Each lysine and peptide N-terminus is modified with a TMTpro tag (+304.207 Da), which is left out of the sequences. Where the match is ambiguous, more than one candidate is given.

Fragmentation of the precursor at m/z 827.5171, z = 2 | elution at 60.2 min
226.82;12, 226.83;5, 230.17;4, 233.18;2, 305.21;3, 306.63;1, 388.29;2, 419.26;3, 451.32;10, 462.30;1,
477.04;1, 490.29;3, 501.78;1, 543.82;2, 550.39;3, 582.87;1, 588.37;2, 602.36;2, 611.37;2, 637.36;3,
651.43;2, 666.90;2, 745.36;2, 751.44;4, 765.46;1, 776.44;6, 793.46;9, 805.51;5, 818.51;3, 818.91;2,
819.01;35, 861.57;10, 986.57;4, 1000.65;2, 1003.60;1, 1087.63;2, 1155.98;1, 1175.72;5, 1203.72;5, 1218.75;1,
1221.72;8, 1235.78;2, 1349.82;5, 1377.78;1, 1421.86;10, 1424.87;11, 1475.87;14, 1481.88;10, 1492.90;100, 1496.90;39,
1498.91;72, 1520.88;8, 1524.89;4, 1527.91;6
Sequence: NAFRPLTVK
Estimated confidence: 99%
Not ruled out: none in contention
Mods: only the fixed ones | Formula: C64[13C]14H130N16[15N]4O18 | Monoisotopic mass: 1653.0223 Da | Share of listed intensity explained: 27% | Backbone bonds with an ion: 7 of 8 | Precursor neutral mass: 1653.020 Da | Residues whose order the peaks leave open: P5-L6
Peak labels: 305.21 [intact tag]; 419.26 [b1+]; 451.32 [y1+]; 462.30 [a2+]; 490.29 [b2+]; 543.82 [b7-H2O++]; 550.39 [y2+]; 582.87 [y7++]; 602.36 [b8++]; 637.36 [b3+]; 651.43 [y3+]; 765.46 [a4+]; 776.44 [b4-NH3+]; 793.46 [b4+]; 818.51 [p-H2O++]; 819.01 [p-NH3++]; 861.57 [y5+]; 986.57 [b6-NH3+]; 1000.65 [y6-NH3+]; 1003.60 [b6+]; 1087.63 [b7-NH3+]; 1175.72 [a8+]; 1203.72 [b8+]; 1218.75 [y8-NH3+]; 1235.78 [y8+]

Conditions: Digested with trypsin. The mass spectrometer used for acquisition was Orbitrap Fusion Lumos.